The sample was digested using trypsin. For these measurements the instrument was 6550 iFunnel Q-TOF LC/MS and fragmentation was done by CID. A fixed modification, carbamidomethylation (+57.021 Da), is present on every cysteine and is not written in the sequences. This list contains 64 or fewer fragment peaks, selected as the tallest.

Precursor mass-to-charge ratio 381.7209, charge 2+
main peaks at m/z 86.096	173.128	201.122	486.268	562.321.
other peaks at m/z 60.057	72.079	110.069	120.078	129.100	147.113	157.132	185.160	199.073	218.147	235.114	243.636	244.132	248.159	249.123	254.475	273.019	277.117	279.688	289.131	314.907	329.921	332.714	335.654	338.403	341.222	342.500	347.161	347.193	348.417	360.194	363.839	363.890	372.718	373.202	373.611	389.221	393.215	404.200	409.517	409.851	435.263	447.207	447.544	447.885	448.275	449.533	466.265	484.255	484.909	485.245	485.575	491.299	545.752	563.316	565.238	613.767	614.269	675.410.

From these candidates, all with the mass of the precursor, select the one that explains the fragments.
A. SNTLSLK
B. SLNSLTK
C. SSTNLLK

Option: B; peptide: SLNSLTK. Counting the matched b and y ions gives 2 for A, 6 for B and 2 for C.

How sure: 0.95
Ion assignments: 173.128 = a2 | 562.321 = y5 | 201.122 = b2 | 86.096 = imm L/I | 248.159 = y2 | 448.275 = y4 | 372.718 = precursor-H2O++ | 373.202 = precursor-NH3++ | 147.113 = y1 | 675.410 = y6 | 129.100 = y1-H2O